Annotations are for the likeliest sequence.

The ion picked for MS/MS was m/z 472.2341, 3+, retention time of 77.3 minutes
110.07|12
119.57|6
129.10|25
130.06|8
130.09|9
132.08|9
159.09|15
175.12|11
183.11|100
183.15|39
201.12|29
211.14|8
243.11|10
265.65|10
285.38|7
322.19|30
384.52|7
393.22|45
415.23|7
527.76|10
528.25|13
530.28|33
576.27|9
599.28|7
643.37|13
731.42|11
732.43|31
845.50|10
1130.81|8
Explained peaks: y1 +R = 175.12; y2 +F = 322.19; y3 +A = 393.22; y4 +H = 530.28; y4^2 = 265.65; y5 +L = 643.37; y6^2 +W = 415.23; y8-18^2 = 527.76; y8-17^2 = 528.25; a2 = 201.12; internal NQ = 243.11; imm(H) = 110.07; imm(W) = 159.09
Ranking:
1. EVNQDWLHAFR [firm]
PTMs: none
Share of listed intensity explained: 45%
Cleavages seen: 6 of 10
Protein: Glycine oxidase (thiO, O31616)
Precursor neutral mass: 1413.680 Da
Order taken from the database: E1-D5

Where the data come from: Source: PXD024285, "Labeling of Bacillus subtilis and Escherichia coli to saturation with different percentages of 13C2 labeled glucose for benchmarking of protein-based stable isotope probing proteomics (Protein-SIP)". The study covers Escherichia coli and Bacillus subtilis subsp. subtilis 6051-HGW. Recorded for this sample: strain: ATCC 6051; material: cells; medium: Bacillus minimal medium with glucose; treatment: glucose-2-13C labeling; dose: 0% 13C2 glucose (natural abundance). Proteins were cut into peptides with trypsin. Instrument: Q Exactive Plus; fragmentation: HCD.